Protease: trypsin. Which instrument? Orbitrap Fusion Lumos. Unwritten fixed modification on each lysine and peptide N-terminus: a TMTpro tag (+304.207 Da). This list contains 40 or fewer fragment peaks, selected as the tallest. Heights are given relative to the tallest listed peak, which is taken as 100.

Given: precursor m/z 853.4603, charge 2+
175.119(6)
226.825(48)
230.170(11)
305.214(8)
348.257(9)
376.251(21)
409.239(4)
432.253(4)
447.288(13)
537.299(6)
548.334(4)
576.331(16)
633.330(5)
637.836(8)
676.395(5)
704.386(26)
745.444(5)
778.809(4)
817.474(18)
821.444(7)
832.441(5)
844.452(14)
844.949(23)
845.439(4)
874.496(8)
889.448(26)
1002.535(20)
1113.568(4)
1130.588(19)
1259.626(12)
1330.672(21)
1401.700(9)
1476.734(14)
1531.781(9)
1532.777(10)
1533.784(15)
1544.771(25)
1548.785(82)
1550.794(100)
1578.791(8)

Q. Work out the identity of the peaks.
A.
704.386 → b4
889.448 → y9
844.949 → p-NH3^2+
1330.672 → y13
376.251 → b1
1130.588 → y11
817.474 → b5
576.331 → b3
844.452 → p-H2O^2+
447.288 → b2
1259.626 → y12
348.257 → a1
874.496 → b6
305.214 → whole tag
175.119 → y1
633.330 → y6
676.395 → a4
548.334 → a3
432.253 → y4
1113.568 → y11-NH3

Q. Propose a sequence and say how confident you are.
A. AAEQLGQANSAVSR [0.99]

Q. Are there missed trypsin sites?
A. Zero.

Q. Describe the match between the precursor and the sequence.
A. -1.1 ppm, based on a calculated m/z of 853.4613.

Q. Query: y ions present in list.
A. y1, y4, y6, y9, y11, y12 and y13.